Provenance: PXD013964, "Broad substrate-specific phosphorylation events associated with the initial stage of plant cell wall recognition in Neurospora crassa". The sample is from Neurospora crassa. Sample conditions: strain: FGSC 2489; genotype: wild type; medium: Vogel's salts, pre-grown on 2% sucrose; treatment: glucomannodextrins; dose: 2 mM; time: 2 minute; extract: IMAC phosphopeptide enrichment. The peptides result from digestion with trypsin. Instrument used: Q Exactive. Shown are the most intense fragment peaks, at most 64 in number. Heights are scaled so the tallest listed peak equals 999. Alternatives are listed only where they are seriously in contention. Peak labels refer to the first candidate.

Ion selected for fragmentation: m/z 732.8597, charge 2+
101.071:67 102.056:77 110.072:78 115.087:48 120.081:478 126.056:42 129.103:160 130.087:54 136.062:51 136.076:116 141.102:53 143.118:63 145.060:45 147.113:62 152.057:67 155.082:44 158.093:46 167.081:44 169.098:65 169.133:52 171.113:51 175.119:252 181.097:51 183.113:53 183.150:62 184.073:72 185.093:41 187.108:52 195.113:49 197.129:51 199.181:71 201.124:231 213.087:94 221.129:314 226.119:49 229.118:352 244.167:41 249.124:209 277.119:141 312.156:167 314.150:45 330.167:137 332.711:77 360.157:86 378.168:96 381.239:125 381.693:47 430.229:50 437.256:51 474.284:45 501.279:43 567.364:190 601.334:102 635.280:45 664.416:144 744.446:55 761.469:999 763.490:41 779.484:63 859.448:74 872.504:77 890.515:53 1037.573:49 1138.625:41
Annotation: {"175.119": "y1 +R", "381.693": "y6 2+", "859.448": "y7 +P", "430.229": "y7 2+", "229.118": "b2 +VE", "330.167": "b3 +T", "158.093": "y1-NH3", "567.364": "y5-H3PO4", "664.416": "y6-H3PO4", "332.711": "y6-H3PO4 2+", "761.469": "y7-H3PO4", "381.239": "y7-H3PO4 2+", "890.515": "y8-H3PO4", "1037.573": "y9-H3PO4", "1138.625": "y10-H3PO4", "312.156": "b3-H2O", "201.124": "a2", "195.113": "int. PP", "221.129": "int. TF-CO", "249.124": "int. TF", "277.119": "int. FE", "360.157": "int. ETF-H2O", "378.168": "int. ETF", "102.056": "immonium E", "120.081": "immonium F"}
ID: VETFEPPPS[+79.9663]LLR, firm, 99%
Mods: phosphorylation on S9; Precursor mass error: -0.9 ppm; Taxon: Neurospora crassa; Observed mass: 1463.705 Da; Order not fixed by the main ion series: V1-E2, F4-E5, P7-L11